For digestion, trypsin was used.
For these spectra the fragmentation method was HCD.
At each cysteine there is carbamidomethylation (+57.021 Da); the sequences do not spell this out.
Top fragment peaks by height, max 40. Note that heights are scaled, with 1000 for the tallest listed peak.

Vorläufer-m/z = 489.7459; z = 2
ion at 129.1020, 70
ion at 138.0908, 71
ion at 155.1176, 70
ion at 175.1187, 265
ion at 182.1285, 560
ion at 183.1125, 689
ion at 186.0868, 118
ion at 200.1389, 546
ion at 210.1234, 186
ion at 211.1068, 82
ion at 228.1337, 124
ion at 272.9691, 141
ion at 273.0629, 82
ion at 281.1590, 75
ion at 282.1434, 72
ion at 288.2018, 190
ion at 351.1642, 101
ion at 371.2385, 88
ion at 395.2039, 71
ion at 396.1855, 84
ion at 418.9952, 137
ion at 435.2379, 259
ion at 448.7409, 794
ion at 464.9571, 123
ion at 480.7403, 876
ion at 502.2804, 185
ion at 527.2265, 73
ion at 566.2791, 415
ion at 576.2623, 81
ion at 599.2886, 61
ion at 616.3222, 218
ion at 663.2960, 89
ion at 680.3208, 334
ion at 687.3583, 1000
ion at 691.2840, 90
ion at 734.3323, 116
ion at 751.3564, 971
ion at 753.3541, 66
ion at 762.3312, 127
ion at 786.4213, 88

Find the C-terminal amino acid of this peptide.
Arginine, symbol R.

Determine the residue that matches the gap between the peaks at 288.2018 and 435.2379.
Peak-to-peak difference 147.0361; matches methionine (M) with oxidation, residue mass 147.0354.

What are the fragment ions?
- y1, 175.1187
- y2, 288.2018
- y3, 435.2379
- y4, 566.2791
- y5, 680.3208
- y6, 751.3564
- b2, 228.1337
- b6, 691.2840
- y3-CH4SO, 371.2385
- y4-CH4SO, 502.2804
- y5-CH4SO, 616.3222
- y5-NH3, 663.2960
- y6-CH4SO, 687.3583
- y6-NH3, 734.3323
- b2-H2O, 210.1234
- b2-NH3, 211.1068
- b3-H2O, 281.1590
- b3-NH3, 282.1434
- b4-H2O, 395.2039
- b4-NH3, 396.1855
- b5-NH3, 527.2265
- a2, 200.1389
- prec-H2O^2, 480.7403
- internal-AN, 186.0868

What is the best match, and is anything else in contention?
QVANMM[Oxidation]IR
Confidence: almost certain, 99%